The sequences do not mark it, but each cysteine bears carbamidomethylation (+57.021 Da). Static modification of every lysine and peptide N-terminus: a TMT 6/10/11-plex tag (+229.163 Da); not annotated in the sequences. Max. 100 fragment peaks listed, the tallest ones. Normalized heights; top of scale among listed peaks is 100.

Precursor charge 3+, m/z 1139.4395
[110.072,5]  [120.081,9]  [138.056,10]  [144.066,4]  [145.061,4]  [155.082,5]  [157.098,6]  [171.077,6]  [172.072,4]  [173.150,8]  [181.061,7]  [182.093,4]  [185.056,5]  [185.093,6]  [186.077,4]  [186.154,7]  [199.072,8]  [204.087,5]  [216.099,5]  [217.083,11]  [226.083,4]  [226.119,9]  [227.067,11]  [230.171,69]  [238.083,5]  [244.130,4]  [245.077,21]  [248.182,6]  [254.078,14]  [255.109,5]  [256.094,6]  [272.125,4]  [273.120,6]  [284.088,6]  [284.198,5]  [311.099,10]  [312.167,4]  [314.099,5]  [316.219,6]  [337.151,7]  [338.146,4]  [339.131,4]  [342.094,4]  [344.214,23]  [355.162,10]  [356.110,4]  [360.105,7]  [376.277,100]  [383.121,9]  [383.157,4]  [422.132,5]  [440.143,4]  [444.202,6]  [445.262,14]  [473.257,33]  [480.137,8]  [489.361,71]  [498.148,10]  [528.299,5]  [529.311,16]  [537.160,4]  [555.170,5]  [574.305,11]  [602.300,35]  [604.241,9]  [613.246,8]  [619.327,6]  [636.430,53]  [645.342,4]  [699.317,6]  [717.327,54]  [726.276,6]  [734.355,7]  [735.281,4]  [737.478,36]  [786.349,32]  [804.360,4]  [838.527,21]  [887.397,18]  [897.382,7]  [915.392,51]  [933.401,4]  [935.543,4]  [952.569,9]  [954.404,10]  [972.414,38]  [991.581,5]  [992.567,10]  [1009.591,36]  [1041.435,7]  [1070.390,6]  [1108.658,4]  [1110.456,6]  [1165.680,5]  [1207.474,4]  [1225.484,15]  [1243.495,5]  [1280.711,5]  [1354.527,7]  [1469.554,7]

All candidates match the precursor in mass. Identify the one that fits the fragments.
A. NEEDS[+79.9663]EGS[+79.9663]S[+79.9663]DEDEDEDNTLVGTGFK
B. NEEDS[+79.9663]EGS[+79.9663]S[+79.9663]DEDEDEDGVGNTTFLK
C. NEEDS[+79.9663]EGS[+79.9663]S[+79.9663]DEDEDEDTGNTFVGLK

Which one? B, NEEDS[+79.9663]EGS[+79.9663]S[+79.9663]DEDEDEDGVGNTTFLK.

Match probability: 99%
Explained peaks:
120.081 → immonium F
157.098 → internal GV
172.072 → internal GN
216.099 → internal NT
217.083 → internal ED-CO
227.067 → internal ED-H2O
230.171 → tag ion
245.077 → internal ED
255.109 → internal GNT-H2O
272.125 → internal DGV
273.120 → internal GNT
316.219 → a1
342.094 → internal DED-H2O
344.214 → b1
360.105 → internal DED
376.277 → y1
445.262 → a2
473.257 → b2
489.361 → y2
574.305 → a3
602.300 → b3
636.430 → y3
699.317 → b4-H2O
717.327 → b4
737.478 → y4
786.349 → b5-H3PO4
838.527 → y5
915.392 → b6-H3PO4
935.543 → y6-NH3
952.569 → y6
972.414 → b7-H3PO4
991.581 → y7-H2O
992.567 → y7-NH3
1009.591 → y7
1070.390 → b7
1108.658 → y8
1165.680 → y9
1280.711 → y10